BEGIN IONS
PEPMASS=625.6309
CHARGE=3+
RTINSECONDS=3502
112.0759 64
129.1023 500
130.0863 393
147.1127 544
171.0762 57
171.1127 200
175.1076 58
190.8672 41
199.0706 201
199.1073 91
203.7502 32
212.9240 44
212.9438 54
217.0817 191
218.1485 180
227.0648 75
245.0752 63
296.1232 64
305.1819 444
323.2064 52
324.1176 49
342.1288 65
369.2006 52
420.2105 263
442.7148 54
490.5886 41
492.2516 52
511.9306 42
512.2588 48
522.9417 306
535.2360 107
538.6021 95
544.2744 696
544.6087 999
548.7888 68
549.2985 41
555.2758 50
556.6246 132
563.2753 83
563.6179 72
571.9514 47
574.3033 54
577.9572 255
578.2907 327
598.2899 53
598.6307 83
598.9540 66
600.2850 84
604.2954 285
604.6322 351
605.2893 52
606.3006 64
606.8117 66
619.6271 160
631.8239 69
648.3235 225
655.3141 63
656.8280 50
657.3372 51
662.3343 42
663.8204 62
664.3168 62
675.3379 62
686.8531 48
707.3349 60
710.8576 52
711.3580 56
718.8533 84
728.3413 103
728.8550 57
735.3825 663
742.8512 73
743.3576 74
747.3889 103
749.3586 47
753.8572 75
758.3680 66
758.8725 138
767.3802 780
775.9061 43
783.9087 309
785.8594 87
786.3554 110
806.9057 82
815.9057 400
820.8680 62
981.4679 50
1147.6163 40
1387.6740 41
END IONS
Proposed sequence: [Formyl]-DTPPKREEM[Oxidation]VLDDSAK
Estimated confidence: 0.70
Alternatives: DT[Formyl]PPKREEM[Oxidation]VLDDSAK - 0.15; none of these - 0.15
Species: Mus musculus | Precursor neutral mass: 1873.871 Da
Assignments under the best match:
129.10: y1-18
130.09: y1-17
147.11: y1
217.08: a2
218.15: y2
227.06: b2-18
245.08: b2
305.18: y3
323.21: int. PPK
324.12: b3-18
342.13: b3
420.21: y4
535.24: y5
544.27: y14(3+)
544.61: y14(3+) 13C
577.96: y15(3+)
578.29: y15(3+) 13C
604.30: precursor-64(3+)
604.63: precursor-64(3+) 13C
605.29: b10-18(2+)
619.63: precursor-18(3+)
648.32: y6
686.85: y12-64(2+)
718.85: y12(2+)
728.34: b12(2+)
735.38: y13-64(2+)
747.39: y7
758.37: y13-18(2+)
758.87: y13-17(2+)
767.38: y13(2+)
783.91: y14-64(2+)
785.86: b13(2+)
786.36: b13(2+) 13C
806.91: y14-18(2+)
815.91: y14(2+)
820.87: b14-17(2+)
981.47: b8

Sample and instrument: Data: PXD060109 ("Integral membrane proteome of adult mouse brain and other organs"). Organism(s): Mus musculus. Sample conditions: genotype: wild type; material: skeletal muscle; extract: integral membrane fraction (carbonate-extracted); time: adult. Cleaved with trypsin.